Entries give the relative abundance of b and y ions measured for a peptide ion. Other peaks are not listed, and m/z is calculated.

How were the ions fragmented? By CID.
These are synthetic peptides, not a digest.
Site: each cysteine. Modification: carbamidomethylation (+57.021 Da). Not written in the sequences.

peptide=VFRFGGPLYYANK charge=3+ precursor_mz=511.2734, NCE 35
147.113   0.004 <y1>,
202.126   0.001 <b3^2>,
247.144   0.031 <b2>,
248.132   0.021 <y4^2>,
261.156   0.044 <y2>,
275.660   0.007 <b4^2>,
304.171   0.023 <b5^2>,
329.663   0.177 <y5^2>,
332.193   0.247 <y3>,
381.208   0.288 <b7^2>,
386.205   0.005 <y6^2>,
403.245   0.040 <b3>,
434.732   0.329 <y7^2>,
437.750   0.417 <b8^2>,
463.243   0.043 <y8^2>,
491.753   0.021 <y9^2>,
495.256   0.703 <y4>,
519.282   0.072 <b9^2>,
550.314   0.011 <b4>,
565.287   0.043 <y10^2>,
600.814   0.108 <b10^2>,
607.335   0.036 <b5>,
636.332   0.058 <b11^2>,
643.338   0.352 <y11^2>,
658.320   1.000 <y5>,
664.357   0.229 <b6>,
693.354   0.065 <b12^2>,
716.872   0.307 <y12^2>,
761.409   0.007 <b7>,
771.404   0.136 <y6>,
868.456   0.011 <y7>,
874.493   0.195 <b8>,
925.478   0.009 <y8>,
982.499   0.001 <y9>,
1037.557   0.032 <b9>,
1200.620   0.001 <b10>,
1271.657   0.002 <b11>

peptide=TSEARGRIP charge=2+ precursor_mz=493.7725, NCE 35
189.087   0.030 <b2>,
229.155   0.022 <y2>,
273.138   0.002 <b5^2>,
299.693   0.052 <y5^2>,
318.130   0.023 <b3>,
335.211   1.000 <y6^2>,
379.699   0.521 <b7^2>,
385.256   0.031 <y3>,
389.167   0.005 <b4>,
399.733   0.048 <y7^2>,
442.277   0.161 <y4>,
443.249   0.067 <y8^2>,
545.268   0.032 <b5>,
598.378   0.010 <y5>,
602.289   0.010 <b6>,
758.390   0.023 <b7>,
871.474   0.012 <b8>,
885.490   0.001 <y8>

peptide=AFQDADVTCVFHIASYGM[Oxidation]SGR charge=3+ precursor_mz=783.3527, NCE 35
219.113   0.001 <b2>,
232.140   0.002 <y2>,
262.118   0.005 <y5^2>,
319.172   0.012 <y3>,
347.171   0.046 <b3>,
387.166   0.012 <y7^2>,
462.198   0.056 <b4>,
466.208   0.015 <y4>,
479.227   0.008 <y9^2>,
523.229   0.083 <y5>,
533.235   0.086 <b5>,
547.756   0.108 <y10^2>,
621.290   0.090 <y11^2>,
648.262   0.075 <b6>,
670.824   0.092 <y12^2>,
686.293   0.110 <y6>,
696.306   0.047 <b12^2>,
747.331   0.177 <b7>,
750.840   0.295 <y13^2>,
752.848   0.120 <b13^2>,
773.325   0.217 <y7>,
788.367   0.006 <b14^2>,
801.364   0.565 <y14^2>,
844.362   0.100 <y8>,
848.378   0.045 <b8>,
850.898   0.319 <y15^2>,
908.411   0.722 <y16^2>,
913.414   0.033 <b16^2>,
941.925   0.019 <b17^2>,
943.930   0.431 <y17^2>,
957.446   0.036 <y9>,
1001.443   1.000 <y18^2>,
1008.409   0.035 <b9>,
1015.443   0.022 <b18^2>,
1065.473   0.593 <y19^2>,
1087.469   0.019 <b20^2>,
1094.505   0.012 <y10>,
1107.478   0.029 <b10>,
1241.573   0.010 <y11>,
1254.546   0.020 <b11>,
1340.642   0.012 <y12>,
1391.605   0.004 <b12>,
1504.689   0.001 <b13>,
1575.726   0.003 <b14>,
1662.758   0.001 <b15>,
1700.788   0.001 <y15>

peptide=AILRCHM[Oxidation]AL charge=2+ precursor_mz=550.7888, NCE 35
185.128   0.022 <b2>,
203.139   0.008 <y2>,
244.120   0.002 <y4^2>,
298.213   0.011 <b3>,
324.136   0.001 <y5^2>,
350.174   0.077 <y3>,
376.205   0.201 <b6^2>,
402.186   0.013 <y6^2>,
449.723   1.000 <b7^2>,
454.314   0.072 <b4>,
458.728   0.146 <y7^2>,
485.241   0.920 <b8^2>,
487.233   0.036 <y4>,
515.270   0.020 <y8^2>,
614.344   0.042 <b5>,
647.264   0.031 <y5>,
751.403   0.344 <b6>,
803.365   0.049 <y6>,
898.439   0.012 <b7>,
916.449   0.071 <y7>,
969.476   0.003 <b8>,
1029.533   0.001 <y8>

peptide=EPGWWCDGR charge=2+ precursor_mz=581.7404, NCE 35
175.119   0.007 <y1>,
227.103   0.003 <b2>,
232.140   0.069 <y2>,
254.103   0.001 <y4^2>,
284.124   0.001 <b3>,
347.142   0.141 <y5^2>,
347.167   0.141 <y3>,
440.182   0.027 <y6^2>,
468.693   0.125 <y7^2>,
470.203   0.018 <b4>,
507.198   0.607 <y4>,
517.219   0.022 <y8^2>,
656.283   0.010 <b5>,
693.277   1.000 <y5>,
816.313   0.003 <b6>,
879.357   0.007 <y6>,
931.340   0.025 <b7>,
936.378   0.027 <y7>,
988.362   0.004 <b8>,
1033.431   0.002 <y8>

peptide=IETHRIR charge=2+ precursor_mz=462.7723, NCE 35
175.119   0.233 <y1>,
241.124   0.005 <b4^2>,
243.134   0.151 <b2>,
288.203   0.117 <y2>,
291.185   0.097 <y4^2>,
319.174   0.136 <b5^2>,
341.709   1.000 <y5^2>,
344.182   0.028 <b3>,
406.230   0.138 <y6^2>,
444.304   0.759 <y3>,
581.363   0.046 <y4>,
637.342   0.159 <b5>,
682.411   0.099 <y5>,
750.426   0.200 <b6>,
811.453   0.015 <y6>

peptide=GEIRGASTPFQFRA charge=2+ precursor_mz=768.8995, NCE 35
246.156   0.002 <y2>,
300.155   0.002 <b3>,
336.177   0.001 <b7^2>,
393.224   0.007 <y3>,
435.227   0.003 <b9^2>,
456.257   0.028 <b4>,
477.246   0.002 <y8^2>,
513.278   0.008 <b5>,
521.283   0.011 <y4>,
541.275   0.013 <y10^2>,
572.791   0.006 <b11^2>,
584.315   0.015 <b6>,
619.325   0.014 <y11^2>,
646.325   0.007 <b12^2>,
668.352   0.020 <y5>,
671.347   0.017 <b7>,
675.867   1.000 <y12^2>,
724.376   0.160 <b13^2>,
740.389   0.034 <y13^2>,
765.404   0.002 <y6>,
772.395   0.008 <b8>,
866.452   0.023 <y7>,
869.448   0.004 <b9>,
953.484   0.035 <y8>,
1016.516   0.022 <b10>,
1024.521   0.017 <y9>,
1081.542   0.094 <y10>,
1144.575   0.029 <b11>,
1291.643   0.010 <b12>,
1350.728   0.001 <y12>,
1447.744   0.001 <b13>

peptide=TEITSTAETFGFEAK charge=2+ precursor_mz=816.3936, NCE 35
231.098   0.032 <b2>,
344.182   0.134 <b3>,
347.193   0.049 <y3>,
400.203   0.016 <y7^2>,
445.229   0.177 <b4>,
464.724   0.015 <y8^2>,
494.261   0.072 <y4>,
500.243   0.028 <y9^2>,
532.261   0.048 <b5>,
550.767   0.037 <y10^2>,
551.282   0.261 <y5>,
594.283   0.031 <y11^2>,
633.309   0.188 <b6>,
644.806   0.207 <y12^2>,
698.351   0.240 <y6>,
701.348   0.629 <y13^2>,
704.346   0.220 <b7>,
799.398   0.512 <y7>,
833.389   0.091 <b8>,
928.441   0.740 <y8>,
934.436   0.089 <b9>,
999.478   1.000 <y9>,
1081.505   0.128 <b10>,
1100.526   0.885 <y10>,
1138.526   0.086 <b11>,
1187.558   0.740 <y11>,
1285.595   0.091 <b12>,
1288.606   0.693 <y12>,
1401.690   0.179 <y13>,
1414.637   0.108 <b13>,
1485.674   0.061 <b14>

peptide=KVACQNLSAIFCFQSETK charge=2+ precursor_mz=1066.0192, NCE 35
377.203   0.010 <y3>,
459.238   0.035 <b4>,
464.235   0.038 <y4>,
486.750   0.022 <b9^2>,
543.292   0.038 <b10^2>,
580.276   0.004 <y9^2>,
587.297   0.072 <b5>,
592.294   0.075 <y5>,
615.795   0.028 <y10^2>,
659.311   0.056 <y11^2>,
701.340   0.059 <b6>,
739.362   0.137 <y6>,
770.376   0.030 <b13^2>,
814.424   0.141 <b7>,
834.405   0.073 <b14^2>,
836.904   0.024 <y14^2>,
877.921   0.066 <b15^2>,
899.393   0.253 <y7>,
901.456   0.208 <b8>,
916.919   0.123 <y15^2>,
942.443   0.090 <b16^2>,
972.493   0.253 <b9>,
992.966   0.443 <b17^2>,
1001.972   1.000 <y17^2>,
1046.461   0.640 <y8>,
1085.577   0.275 <b10>,
1159.545   0.334 <y9>,
1230.582   0.285 <y10>,
1232.646   0.130 <b11>,
1317.614   0.470 <y11>,
1392.676   0.110 <b12>,
1430.698   0.165 <y12>,
1539.745   0.104 <b13>,
1544.741   0.173 <y13>,
1667.803   0.088 <b14>,
1672.800   0.093 <y14>,
1754.835   0.018 <b15>,
1832.831   0.050 <y15>,
1883.878   0.050 <b16>,
1903.868   0.057 <y16>,
1984.926   0.024 <b17>

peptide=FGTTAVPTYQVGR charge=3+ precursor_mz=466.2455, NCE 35
166.108   0.002 <y3^2>,
175.119   0.041 <y1>,
205.097   0.011 <b2>,
230.137   0.039 <y4^2>,
232.140   0.130 <y2>,
306.145   0.008 <b3>,
311.669   0.135 <y5^2>,
331.209   0.217 <y3>,
362.193   0.021 <y6^2>,
407.193   0.013 <b4>,
410.719   1.000 <y7^2>,
459.267   0.288 <y4>,
460.253   0.356 <y8^2>,
478.230   0.107 <b5>,
495.772   0.011 <y9^2>,
546.296   0.009 <y10^2>,
577.298   0.196 <b6>,
622.331   0.090 <y5>,
625.330   0.017 <y12^2>,
674.351   0.004 <b7>,
723.378   0.051 <y6>,
775.398   0.018 <b8>,
820.431   0.064 <y7>,
919.500   0.001 <y8>,
938.462   0.006 <b9>,
1066.520   0.002 <b10>